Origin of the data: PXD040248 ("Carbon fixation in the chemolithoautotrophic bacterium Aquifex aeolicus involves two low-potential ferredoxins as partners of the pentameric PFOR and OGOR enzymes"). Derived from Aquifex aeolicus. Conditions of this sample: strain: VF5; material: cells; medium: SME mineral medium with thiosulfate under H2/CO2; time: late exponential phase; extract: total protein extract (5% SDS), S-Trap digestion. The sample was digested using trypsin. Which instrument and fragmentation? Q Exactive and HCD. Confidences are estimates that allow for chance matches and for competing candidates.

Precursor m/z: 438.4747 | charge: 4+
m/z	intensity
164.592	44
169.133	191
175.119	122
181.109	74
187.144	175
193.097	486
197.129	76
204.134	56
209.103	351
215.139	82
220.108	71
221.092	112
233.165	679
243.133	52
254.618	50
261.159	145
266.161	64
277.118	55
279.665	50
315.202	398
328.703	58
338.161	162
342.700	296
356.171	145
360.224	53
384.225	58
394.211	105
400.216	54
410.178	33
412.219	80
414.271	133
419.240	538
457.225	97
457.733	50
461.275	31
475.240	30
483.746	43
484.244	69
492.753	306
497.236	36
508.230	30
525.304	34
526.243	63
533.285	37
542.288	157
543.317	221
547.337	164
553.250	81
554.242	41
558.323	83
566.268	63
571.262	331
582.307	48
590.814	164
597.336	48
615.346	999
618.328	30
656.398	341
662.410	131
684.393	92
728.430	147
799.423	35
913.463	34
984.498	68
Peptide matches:
- HAFTNPVANDHKPFR	99%
Mods: none
Chemical formula: C79H115N25O21
Calculated mass: 1749.8699 Da
Precursor error: -0.1 ppm
Share of listed intensity explained: 44%
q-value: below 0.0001
Order not fixed by the main ion series: H1-A2, T4-N5, P13-F14
Fragment ions:
ion	m/z
y1	175.12
y3	419.24
y4	547.34
y5	684.39
y5 2+	342.70
y6	799.42
y6 2+	400.22
y7	913.46
y8	984.50
y8 2+	492.75
y9 2+	542.29
y10 2+	590.81
y10 3+	394.21
b2	209.10
b3	356.17
b5	571.26
y8-H2O 2+	483.75
y8-NH3 2+	484.24
y9-H2O 2+	533.29
y10-NH3 2+	582.31
b3-H2O	338.16
b4-H2O 2+	220.11
b5-H2O	553.25
a2	181.11
internal PV-CO	169.13
internal PV	197.13
internal HK	266.16
internal TNPV	412.22
internal PVAND	497.24